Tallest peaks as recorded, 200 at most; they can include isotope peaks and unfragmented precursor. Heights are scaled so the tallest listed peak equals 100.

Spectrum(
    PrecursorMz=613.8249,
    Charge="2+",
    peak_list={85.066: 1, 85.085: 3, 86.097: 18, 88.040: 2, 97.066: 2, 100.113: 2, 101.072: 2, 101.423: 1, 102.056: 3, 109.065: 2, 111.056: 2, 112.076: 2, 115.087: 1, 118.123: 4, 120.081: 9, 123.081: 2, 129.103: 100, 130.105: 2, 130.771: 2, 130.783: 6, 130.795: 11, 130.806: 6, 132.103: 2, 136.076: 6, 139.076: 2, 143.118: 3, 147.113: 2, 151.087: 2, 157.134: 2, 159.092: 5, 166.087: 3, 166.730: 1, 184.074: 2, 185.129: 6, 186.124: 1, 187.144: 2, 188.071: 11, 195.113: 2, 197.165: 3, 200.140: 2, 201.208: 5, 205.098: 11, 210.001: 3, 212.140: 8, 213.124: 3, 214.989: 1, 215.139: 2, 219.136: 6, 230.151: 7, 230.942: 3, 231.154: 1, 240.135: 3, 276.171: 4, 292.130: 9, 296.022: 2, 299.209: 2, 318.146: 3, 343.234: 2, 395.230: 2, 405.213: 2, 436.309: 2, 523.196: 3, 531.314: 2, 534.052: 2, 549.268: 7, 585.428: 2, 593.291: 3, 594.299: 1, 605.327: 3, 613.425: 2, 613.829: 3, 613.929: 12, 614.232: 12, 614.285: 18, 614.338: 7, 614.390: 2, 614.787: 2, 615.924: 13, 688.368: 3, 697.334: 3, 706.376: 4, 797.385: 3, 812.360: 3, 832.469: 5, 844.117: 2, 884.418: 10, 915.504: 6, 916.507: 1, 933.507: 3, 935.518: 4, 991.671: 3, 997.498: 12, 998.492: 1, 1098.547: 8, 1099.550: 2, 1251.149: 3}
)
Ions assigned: imm(L/I) (86.10), y8 (997.50), y1 (205.10), y7 (884.42), y2 (292.13), imm(F) (120.08), b2-H2O (212.14), y9 (1098.55), b2 (230.15), y4 (549.27), imm(W) (159.09), b8 (935.52), y6 (797.39), b2-NH3 (213.12), parent++ (613.83), imm(E) (102.06), b7-NH3++ (395.23), b5 (531.31), b3 (343.23), int FKE (405.21), y9 13C (1099.55), b2 13C (231.15)
Possible sequences:
  KTLSTFKESW: 0.99
Molecular formula: C57H87N13O17
Error: +0.8 ppm
Explained intensity: 27%
Taxon: Homo sapiens
Neutral mass: 1225.635 Da
Order not shown by the fragments: K7-E8

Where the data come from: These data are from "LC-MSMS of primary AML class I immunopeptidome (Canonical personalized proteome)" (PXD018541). Sample from Homo sapiens. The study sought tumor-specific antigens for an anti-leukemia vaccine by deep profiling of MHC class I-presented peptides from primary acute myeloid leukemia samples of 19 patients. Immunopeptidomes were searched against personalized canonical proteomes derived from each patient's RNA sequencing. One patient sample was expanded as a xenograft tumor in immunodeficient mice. Digestion protocol: none (no protease). Data acquired on Q Exactive HF.